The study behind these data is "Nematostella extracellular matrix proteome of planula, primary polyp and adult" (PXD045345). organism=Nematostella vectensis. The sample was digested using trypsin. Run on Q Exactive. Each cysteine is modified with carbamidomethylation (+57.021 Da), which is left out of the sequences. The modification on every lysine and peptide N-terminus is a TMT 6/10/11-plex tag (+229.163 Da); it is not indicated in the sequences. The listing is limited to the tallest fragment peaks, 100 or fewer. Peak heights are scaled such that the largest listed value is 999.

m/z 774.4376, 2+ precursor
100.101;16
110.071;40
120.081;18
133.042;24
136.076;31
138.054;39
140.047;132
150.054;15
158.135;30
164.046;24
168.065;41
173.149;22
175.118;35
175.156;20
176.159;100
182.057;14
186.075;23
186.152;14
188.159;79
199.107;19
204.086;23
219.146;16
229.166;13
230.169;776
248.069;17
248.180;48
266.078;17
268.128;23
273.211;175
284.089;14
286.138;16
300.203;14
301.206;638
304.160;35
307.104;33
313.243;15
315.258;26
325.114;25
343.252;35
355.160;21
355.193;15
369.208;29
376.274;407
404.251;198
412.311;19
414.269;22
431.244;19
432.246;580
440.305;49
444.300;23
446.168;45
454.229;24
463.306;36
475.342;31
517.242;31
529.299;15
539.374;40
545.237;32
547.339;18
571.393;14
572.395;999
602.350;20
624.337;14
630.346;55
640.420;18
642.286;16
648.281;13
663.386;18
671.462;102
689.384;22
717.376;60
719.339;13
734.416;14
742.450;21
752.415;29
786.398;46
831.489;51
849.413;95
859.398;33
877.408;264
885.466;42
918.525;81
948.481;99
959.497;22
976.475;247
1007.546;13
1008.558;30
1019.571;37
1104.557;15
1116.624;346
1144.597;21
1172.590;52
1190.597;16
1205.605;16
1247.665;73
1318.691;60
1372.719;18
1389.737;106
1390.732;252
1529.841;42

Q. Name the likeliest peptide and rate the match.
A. AMPTSCVPVK
Conf.: high, 99%

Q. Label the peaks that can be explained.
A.
* 376.274 = y1
* 475.342 = y2
* 572.395 = y3
* 671.462 = y4
* 831.489 = y5
* 918.525 = y6
* 1019.571 = y7
* 1116.624 = y8
* 1247.665 = y9
* 624.337 = y9(2+)
* 301.206 = b1
* 432.246 = b2
* 529.299 = b3
* 630.346 = b4
* 717.376 = b5
* 877.408 = b6
* 976.475 = b7
* 1172.590 = b9
* 859.398 = b6-H2O
* 273.211 = a1
* 404.251 = a2
* 602.350 = a4
* 689.384 = a5
* 849.413 = a6
* 948.481 = a7
* 1144.597 = a9
* 199.107 = internal PT
* 248.069 = internal SC
* 268.128 = internal PTS-H2O
* 286.138 = internal PTS
* 446.168 = internal PTSC
* 545.237 = internal PTSCV
* 642.286 = internal PTSCVP
* 133.042 = Imm-C(cam)
* 230.169 = intact tag

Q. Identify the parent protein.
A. Cadherin domain-containing protein (NEMVEDRAFT_v1g207195, A7S5P0), residues 2198 to 2207; it is shared, with other genes numbering 2.

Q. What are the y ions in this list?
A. y1, y2, y3, y4, y5, y6, y7, y8 and y9.

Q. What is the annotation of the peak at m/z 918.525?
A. That's y6 at m/z 918.525, in other words the last 6 residues (SCVPVK), charge 1+.